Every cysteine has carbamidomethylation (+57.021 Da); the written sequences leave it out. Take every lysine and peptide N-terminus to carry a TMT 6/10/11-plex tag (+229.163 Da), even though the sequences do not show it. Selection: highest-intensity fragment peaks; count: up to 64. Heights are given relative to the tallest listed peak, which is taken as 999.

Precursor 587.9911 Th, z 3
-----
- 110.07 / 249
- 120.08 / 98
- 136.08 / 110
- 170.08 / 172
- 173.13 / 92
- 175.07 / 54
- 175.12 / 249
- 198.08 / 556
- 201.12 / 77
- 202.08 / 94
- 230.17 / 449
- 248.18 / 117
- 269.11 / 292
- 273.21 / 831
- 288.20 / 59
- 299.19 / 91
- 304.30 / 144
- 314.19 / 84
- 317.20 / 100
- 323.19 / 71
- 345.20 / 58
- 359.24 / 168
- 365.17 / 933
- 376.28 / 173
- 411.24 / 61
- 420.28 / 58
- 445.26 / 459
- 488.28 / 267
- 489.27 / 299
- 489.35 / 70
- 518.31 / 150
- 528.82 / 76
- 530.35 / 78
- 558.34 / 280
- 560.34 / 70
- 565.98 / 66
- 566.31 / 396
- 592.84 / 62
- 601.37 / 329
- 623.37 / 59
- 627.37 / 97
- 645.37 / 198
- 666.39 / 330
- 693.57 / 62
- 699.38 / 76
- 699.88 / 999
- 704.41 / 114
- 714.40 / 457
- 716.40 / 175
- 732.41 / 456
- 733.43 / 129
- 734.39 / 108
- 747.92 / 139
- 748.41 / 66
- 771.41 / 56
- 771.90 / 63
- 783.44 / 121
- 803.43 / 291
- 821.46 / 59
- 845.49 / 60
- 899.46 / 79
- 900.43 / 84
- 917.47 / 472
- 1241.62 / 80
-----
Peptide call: SQISSINSDIEALR, confident
Mods: only the fixed ones; Chemical formula: C71[13C]4H129N20[15N]O27; Theoretical neutral mass: 1760.9471 Da; Error: +2.5 ppm; Backbone bonds with an ion: 13 of 13; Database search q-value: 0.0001; From protein: Myosin phosphatase Rho-interacting protein (Mprip, Q9ERE6); Organism: Rattus norvegicus; Neutral mass: 1760.951 Da
Labelled peaks: 175.12 = y_1, 288.20 = y_2, 359.24 = y_3, 488.28 = y_4, 601.37 = y_5, 716.40 = y_6, 803.43 = y_7, 917.47 = y_8, 317.20 = b_1, 445.26 = b_2, 558.34 = b_3, 645.37 = b_4, 732.41 = b_5, 845.49 = b_6, 899.46 = y_8-H2O, 900.43 = y_8-NH3, 627.37 = b_4-H2O, 714.40 = b_5-H2O, 530.35 = a_3, 704.41 = a_5, 230.17 = cleaved tag

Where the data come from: The sample analysed here came from Rattus norvegicus. The sample: material: adenohypophysis; multiplexed conditions: negative control and GnRH (gonadorelin) treated. The peptides come from proteins digested with trypsin. The measurements used Q Exactive HF as the mass spectrometer and HCD for fragmentation.